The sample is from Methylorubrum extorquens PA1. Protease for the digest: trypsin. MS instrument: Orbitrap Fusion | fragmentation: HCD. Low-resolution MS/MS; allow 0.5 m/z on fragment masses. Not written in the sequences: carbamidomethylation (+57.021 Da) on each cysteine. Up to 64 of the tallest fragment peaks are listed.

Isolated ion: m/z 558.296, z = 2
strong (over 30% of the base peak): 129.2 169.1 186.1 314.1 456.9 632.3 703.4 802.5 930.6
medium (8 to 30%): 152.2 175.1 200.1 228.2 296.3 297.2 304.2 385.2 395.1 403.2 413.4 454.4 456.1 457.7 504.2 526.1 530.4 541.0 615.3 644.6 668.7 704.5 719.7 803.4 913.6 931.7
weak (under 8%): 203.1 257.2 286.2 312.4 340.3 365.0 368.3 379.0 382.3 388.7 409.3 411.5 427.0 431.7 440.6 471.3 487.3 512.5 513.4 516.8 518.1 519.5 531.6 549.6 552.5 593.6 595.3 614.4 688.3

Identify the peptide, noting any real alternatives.
GQQVAQTVER
Match probability: 99%
Alternatives: nothing close

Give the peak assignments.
{"b_2-NH3": 169.1, "y_1": 175.1, "b_2": 186.1, "b_3-NH3": 297.2, "y_2": 304.2, "b_3": 314.1, "a_4 or y_3-H2O": 385.2, "y_3": 403.2, "b_4": 413.4, "y_4-NH3": 487.3, "y_4": 504.2, "b_6-NH3": 595.3, "y_5-H2O": 614.4, "y_5-NH3": 615.3, "y_5": 632.3, "y_6": 703.4, "y_6 13C": 704.5, "y_7": 802.5, "y_7 13C": 803.4, "y_8": 930.6, "y_8 13C": 931.7}

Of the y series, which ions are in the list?
y1, y2, y3, y4, y5, y6, y7 and y8.